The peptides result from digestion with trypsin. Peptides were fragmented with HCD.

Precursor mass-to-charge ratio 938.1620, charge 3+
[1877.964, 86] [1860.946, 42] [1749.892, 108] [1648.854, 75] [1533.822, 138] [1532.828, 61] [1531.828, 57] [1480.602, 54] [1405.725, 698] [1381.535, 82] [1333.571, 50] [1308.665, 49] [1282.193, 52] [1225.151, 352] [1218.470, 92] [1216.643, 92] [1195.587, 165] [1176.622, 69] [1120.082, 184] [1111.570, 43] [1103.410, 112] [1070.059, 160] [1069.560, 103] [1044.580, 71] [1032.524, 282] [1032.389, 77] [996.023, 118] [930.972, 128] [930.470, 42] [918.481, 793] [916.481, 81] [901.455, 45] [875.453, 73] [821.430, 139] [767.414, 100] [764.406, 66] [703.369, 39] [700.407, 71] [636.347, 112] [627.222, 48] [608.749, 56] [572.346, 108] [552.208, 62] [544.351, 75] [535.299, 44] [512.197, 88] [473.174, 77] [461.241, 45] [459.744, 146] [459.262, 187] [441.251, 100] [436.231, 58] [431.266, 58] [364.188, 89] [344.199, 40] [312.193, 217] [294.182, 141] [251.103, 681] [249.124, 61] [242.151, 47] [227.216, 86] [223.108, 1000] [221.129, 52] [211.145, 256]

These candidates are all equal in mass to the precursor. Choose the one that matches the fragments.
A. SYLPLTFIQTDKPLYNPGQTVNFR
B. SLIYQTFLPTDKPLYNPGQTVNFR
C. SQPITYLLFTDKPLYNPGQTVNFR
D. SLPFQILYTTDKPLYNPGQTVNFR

A. The counts of b and y ions that match are 26 for A, 17 for B, 17 for C and 17 for D.

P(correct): 0.99
Fragment annotation:
211.145 int(LP)
221.129 int(TF-CO)
223.108 a2
242.151 int(IQ)
249.124 int(TF)
251.103 b2
294.182 int(PLT-H2O)
312.193 int(PLT)
364.188 b3
436.231 y3
459.262 int(PLTF)
459.744 y8++
461.241 b4
535.299 y4
572.346 int(PLTFI)
636.347 y5
700.407 int(PLTFIQ)
703.369 y12++
764.406 y6
767.414 y13++
821.430 y7
875.453 y15++
901.455 y8-NH3
918.481 y8
930.470 y16-H2O++
930.972 y16-NH3++
996.023 y17++
1032.524 y9
1069.560 y18++
1070.059 y18++ 13C
1111.570 y19-NH3++
1120.082 y19++
1176.622 y20++
1195.587 y10
1216.643 y21-NH3++
1225.151 y21++
1308.665 y11
1405.725 y12
1533.822 y13
1648.854 y14
1749.892 y15
1877.964 y16